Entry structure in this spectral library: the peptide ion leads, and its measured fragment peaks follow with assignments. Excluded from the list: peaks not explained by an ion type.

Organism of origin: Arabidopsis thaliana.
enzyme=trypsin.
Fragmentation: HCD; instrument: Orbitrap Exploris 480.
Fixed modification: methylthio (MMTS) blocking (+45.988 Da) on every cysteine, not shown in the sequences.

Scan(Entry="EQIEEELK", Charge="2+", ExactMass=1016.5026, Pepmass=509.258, ms2=[
    (647.327, 100, "y5"),
    (760.411, 90, "y6"),
    (240.099, 70, "b2-18"),
    (147.113, 43, "y1"),
    (260.198, 42, "y2"),
    (518.284, 42, "y4"),
    (629.316, 34, "y5-18"),
    (258.109, 28, "b2"),
    (129.103, 28, "y1-18"),
    (241.083, 22, "b2-17"),
    (388.136, 20, "internal EEE"),
    (130.087, 19, "y1-17"),
    (389.241, 19, "y3"),
    (243.135, 18, "internal IE"),
    (371.230, 18, "y3-18"),
    (259.093, 17, "internal EE"),
    (871.443, 16, "y7-17"),
    (501.220, 14, "internal IEEE"),
    (500.274, 12, "y4-18"),
    (372.178, 12, "internal IEE"),
    (370.126, 12, "internal EEE-18"),
    (353.183, 11, "b3-18"),
    (435.734, 11, "y7-18^2+"),
    (380.709, 8, "y6^2+"),
    (215.140, 7, "internal IE-28"),
    (354.168, 6, "b3-17"),
    (483.209, 5, "b4-17"),
    (242.188, 4, "y2-18"),
    (482.225, 4, "b4-18"),
    (742.402, 3, "y6-18"),
    (230.114, 3, "a2"),
    (500.748, 3, "precursor-17^2+")
])
Estimated probability: 0.99

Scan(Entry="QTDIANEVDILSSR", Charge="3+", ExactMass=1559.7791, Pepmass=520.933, ms2=[
    (690.380, 100, "y6"),
    (462.269, 53, "y4"),
    (175.120, 35, "y1"),
    (349.184, 32, "y3"),
    (575.352, 32, "y5"),
    (755.324, 18, "b7-17"),
    (772.418, 16, "y7-17"),
    (789.448, 12, "y7"),
    (430.231, 12, "a4"),
    (643.306, 11, "b6"),
    (529.263, 10, "b5"),
    (458.228, 9, "b4"),
    (345.142, 9, "b3"),
    (441.200, 8, "b4-17"),
    (511.255, 6, "b5-18"),
    (625.295, 6, "b6-18"),
    (626.283, 6, "b6-17"),
    (754.338, 6, "b7-18"),
    (440.216, 5, "b4-18"),
    (158.093, 5, "y1-17"),
    (230.114, 5, "b2"),
    (332.159, 5, "y3-17"),
    (213.088, 5, "b2-17")
])
Estimated probability: 0.99

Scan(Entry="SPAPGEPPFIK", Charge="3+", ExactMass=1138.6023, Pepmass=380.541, ms2=[
    (504.319, 100, "y4"),
    (601.372, 83, "y5"),
    (256.130, 72, "b3"),
    (245.129, 67, "internal PF"),
    (301.190, 64, "y5^2+"),
    (410.204, 62, "b5"),
    (284.125, 52, "internal PGE"),
    (260.198, 40, "y2"),
    (185.093, 39, "b2"),
    (129.103, 32, "y1-18"),
    (147.113, 32, "y1"),
    (217.134, 28, "internal PF-28"),
    (539.247, 26, "b6"),
    (155.082, 24, "internal PG"),
    (120.081, 24, "immonium F"),
    (407.266, 21, "y3"),
    (157.098, 20, "a2"),
    (455.266, 18, "internal PPFI"),
    (130.087, 17, "y1-17"),
    (342.181, 17, "internal PPF"),
    (521.235, 17, "b6-18"),
    (358.213, 16, "internal PFI"),
    (238.119, 15, "b3-18"),
    (169.098, 14, "internal PA"),
    (226.119, 13, "internal APG"),
    (392.194, 11, "b5-18"),
    (353.183, 10, "b4"),
    (187.072, 10, "internal GE"),
    (252.663, 8, "y4^2+"),
    (141.102, 8, "internal PA-28"),
    (355.163, 7, "internal APGE"),
    (323.172, 7, "internal PAPG"),
    (382.210, 7, "a5"),
    (511.253, 6, "a6"),
    (712.406, 5, "y6-18"),
    (242.187, 4, "y2-18"),
    (127.087, 4, "internal PG-28"),
    (787.439, 4, "y7"),
    (266.115, 4, "internal PGE-18"),
    (486.309, 4, "y4-18")
])
Estimated probability: 0.99

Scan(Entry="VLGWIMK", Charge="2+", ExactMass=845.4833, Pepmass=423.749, ms2=[
    (185.166, 100, "a2"),
    (634.340, 91, "y5"),
    (244.109, 59, "internal GW"),
    (357.194, 55, "internal LGW"),
    (747.426, 46, "y6"),
    (278.154, 46, "y2"),
    (391.237, 28, "y3"),
    (147.114, 23, "y1"),
    (159.092, 17, "immonium W"),
    (129.103, 15, "y1-18"),
    (213.161, 13, "b2"),
    (488.235, 8, "internal GWIM"),
    (577.322, 7, "y4"),
    (470.278, 6, "internal LGWI"),
    (216.113, 5, "internal GW-28")
])
Estimated probability: 0.99

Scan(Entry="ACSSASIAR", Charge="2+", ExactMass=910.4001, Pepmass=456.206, ms2=[
    (691.375, 100, "y7"),
    (193.047, 64, "a2"),
    (604.342, 48, "y6"),
    (446.274, 48, "y4"),
    (517.311, 32, "y5"),
    (221.042, 27, "b2"),
    (840.372, 21, "y8"),
    (175.120, 20, "y1"),
    (673.367, 11, "y7-18"),
    (359.243, 9, "y3"),
    (246.156, 7, "y2")
])
Estimated probability: 0.99